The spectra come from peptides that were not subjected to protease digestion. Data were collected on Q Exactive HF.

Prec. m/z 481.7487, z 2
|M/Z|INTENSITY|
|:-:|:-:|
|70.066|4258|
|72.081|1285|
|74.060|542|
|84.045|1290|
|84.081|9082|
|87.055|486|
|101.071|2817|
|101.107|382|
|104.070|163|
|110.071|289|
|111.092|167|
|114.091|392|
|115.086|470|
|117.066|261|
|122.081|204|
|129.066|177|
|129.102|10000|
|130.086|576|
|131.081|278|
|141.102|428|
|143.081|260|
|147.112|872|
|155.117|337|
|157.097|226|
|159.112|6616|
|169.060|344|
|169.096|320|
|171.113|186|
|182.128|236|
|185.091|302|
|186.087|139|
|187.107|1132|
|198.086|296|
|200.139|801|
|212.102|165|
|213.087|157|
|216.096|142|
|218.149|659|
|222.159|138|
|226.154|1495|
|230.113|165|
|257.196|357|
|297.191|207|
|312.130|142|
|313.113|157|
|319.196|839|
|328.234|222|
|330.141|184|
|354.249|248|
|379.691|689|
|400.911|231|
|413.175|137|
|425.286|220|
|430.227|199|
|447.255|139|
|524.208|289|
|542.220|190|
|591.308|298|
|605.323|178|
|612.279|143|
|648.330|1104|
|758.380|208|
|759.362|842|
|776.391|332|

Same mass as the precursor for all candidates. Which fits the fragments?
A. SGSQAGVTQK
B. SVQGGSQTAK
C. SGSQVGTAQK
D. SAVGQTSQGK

Option B. The b and y ion matches total 1 for A, 8 for B, 2 for C and 3 for D.

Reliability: confident, 99%
Identified fragments: y1-18 = 129.102, imm K-17 = 84.081, a2 = 159.112, imm Q = 101.071, imm Q-17 = 84.045, imm V = 72.081, b2 = 187.107, y7 = 648.330, y1 = 147.112, y8-17 = 759.362, y3 = 319.196, y2-18 = 200.139, y8-18^2 = 379.691, y2 = 218.149, y1-17 = 130.086, imm T = 74.060, imm K = 101.107, y8 = 776.391, b2-18 = 169.096, y6 = 591.308, y8-18 = 758.380, y4-17 = 430.227, int. QGGS = 330.141, y4 = 447.255